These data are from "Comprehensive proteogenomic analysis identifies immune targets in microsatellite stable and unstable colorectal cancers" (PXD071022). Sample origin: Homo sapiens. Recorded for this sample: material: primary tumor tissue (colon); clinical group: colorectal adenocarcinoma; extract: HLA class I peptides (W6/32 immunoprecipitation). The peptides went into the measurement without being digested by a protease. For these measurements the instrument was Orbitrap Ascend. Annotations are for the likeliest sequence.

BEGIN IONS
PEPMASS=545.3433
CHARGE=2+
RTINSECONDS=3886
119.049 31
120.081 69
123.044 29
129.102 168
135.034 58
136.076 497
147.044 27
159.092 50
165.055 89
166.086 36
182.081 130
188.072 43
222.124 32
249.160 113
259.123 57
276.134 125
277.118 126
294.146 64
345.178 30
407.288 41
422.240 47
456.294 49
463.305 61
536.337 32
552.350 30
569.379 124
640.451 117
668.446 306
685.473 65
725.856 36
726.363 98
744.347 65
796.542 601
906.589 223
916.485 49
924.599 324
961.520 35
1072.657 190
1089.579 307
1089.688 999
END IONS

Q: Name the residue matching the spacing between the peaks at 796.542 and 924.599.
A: The peaks are 128.057 apart, matching glutamine (Q) with residue mass 128.059.

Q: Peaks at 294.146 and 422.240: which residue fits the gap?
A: Here the gap is 128.094, a match for lysine (K) with its residue mass of 128.095.

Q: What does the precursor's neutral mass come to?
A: That works out to 1088.672 Da: (m/z − 1.00728) × 2.

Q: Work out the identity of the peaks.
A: 166.086 y1 | 294.146 y2 | 422.240 y3 | 456.294 b4 | 569.379 b5 | 668.446 b6 | 796.542 b7 | 924.599 b8 | 276.134 y2-H2O | 277.118 y2-NH3 | 552.350 b5-NH3 | 906.589 b8-H2O | 640.451 a6 | 536.337 parent-H2O²⁺ | 120.081 imm. F

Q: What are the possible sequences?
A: RSLVLVKQF
Match probability: 99%
Runners-up: none

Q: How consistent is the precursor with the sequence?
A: The calculated m/z comes out at 545.3426, for an error of +1.3 ppm.

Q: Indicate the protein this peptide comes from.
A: Uridine diphosphate glucose pyrophosphatase NUDT14 (NUDT14, O95848), residues 53 to 61.